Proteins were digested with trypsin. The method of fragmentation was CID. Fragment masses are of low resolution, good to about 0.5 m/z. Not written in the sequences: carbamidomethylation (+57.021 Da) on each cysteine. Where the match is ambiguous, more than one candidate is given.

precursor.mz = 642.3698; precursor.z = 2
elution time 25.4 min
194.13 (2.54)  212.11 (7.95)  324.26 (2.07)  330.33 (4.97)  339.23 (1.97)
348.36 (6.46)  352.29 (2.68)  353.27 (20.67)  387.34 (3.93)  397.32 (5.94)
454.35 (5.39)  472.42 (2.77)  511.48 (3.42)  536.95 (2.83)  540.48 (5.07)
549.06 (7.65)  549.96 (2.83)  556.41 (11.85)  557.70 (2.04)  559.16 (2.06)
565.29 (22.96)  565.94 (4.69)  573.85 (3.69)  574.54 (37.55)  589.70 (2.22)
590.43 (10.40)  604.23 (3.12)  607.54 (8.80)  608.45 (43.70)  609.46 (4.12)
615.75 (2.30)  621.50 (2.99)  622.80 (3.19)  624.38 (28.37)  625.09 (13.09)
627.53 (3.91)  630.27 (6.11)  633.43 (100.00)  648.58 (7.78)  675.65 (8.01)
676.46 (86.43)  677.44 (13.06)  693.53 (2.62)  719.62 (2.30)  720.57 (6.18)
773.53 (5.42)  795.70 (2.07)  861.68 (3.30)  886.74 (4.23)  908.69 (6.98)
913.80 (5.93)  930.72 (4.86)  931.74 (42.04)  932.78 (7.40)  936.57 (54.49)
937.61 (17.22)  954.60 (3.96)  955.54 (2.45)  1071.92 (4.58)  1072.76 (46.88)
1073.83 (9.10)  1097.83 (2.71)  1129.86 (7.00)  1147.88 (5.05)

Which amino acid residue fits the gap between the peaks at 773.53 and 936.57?
That is a gap of 163.04, so it matches tyrosine (Y) (residue mass 163.06).

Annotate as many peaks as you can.
194.13 y2-H2O, 212.11 y2, 330.33 y3-H2O, 348.36 y3, 353.27 b3, 511.48 y4, 556.41 b10-H2O^2, 565.29 b10^2, 608.45 y5, 609.46 y5+i, 633.43 parent-H2O^2, 676.46 b6, 677.44 b6+i, 720.57 y6-NH3, 773.53 b7, 931.74 y8, 932.78 y8+i, 936.57 b8, 937.61 b8+i, 1072.76 b9, 1073.83 b9+i, 1097.83 y9

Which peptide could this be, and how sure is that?
SVR(+10)PPEPYK(+8)GK(+8) (confident)

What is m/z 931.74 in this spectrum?
Ion: y8. m/z: 931.74. Corresponds to the last 8 residues (PPEPYKGK), charge 1+.